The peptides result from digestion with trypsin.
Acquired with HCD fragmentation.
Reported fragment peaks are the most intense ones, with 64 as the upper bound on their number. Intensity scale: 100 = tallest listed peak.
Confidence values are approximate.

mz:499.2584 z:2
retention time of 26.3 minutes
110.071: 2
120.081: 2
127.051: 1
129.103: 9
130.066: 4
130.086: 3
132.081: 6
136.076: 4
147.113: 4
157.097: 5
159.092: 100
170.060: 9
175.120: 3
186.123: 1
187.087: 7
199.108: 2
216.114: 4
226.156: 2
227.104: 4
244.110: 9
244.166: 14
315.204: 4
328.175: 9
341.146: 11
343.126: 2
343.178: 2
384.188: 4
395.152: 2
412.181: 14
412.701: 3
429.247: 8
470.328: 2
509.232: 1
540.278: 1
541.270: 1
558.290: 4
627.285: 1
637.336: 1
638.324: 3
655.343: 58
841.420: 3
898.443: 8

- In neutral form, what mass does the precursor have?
  996.502 Da, the result of (m/z minus 1.00728) times 2.

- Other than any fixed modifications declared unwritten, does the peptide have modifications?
  The answer is no.

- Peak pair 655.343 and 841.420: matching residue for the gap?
  Subtraction gives 186.077, which matches the residue mass of tryptophan (W) (186.079).

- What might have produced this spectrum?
  VGWPENAPK 0.99

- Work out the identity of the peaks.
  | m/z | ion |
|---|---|
| 129.103 | a2 |
| 130.086 | y1-NH3 |
| 147.113 | y1 |
| 157.097 | b2 |
| 159.092 | immonium W |
| 199.108 | internal-PE-CO |
| 216.114 | internal-GW-CO |
| 226.156 | y2-H2O |
| 227.104 | internal-PE |
| 244.110 | internal-GW |
| 244.166 | y2 |
| 315.204 | y3 |
| 328.175 | y6^2+ |
| 341.146 | internal-PEN |
| 343.178 | b3 |
| 412.181 | internal-PENA |
| 412.701 | y7-NH3^2+ |
| 429.247 | y4 |
| 540.278 | y5-H2O |
| 558.290 | y5 |
| 637.336 | y6-H2O |
| 655.343 | y6 |
| 841.420 | y7 |
| 898.443 | y8 |

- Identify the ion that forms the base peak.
  The peak at m/z 159.092 comes from immonium W, that is, the immonium ion of tryptophan.

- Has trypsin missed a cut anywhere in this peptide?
  Missed sites: 0.

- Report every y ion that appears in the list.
  y1, y2, y3, y4, y5, y6, y7 and y8.

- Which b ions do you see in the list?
  b2 and b3.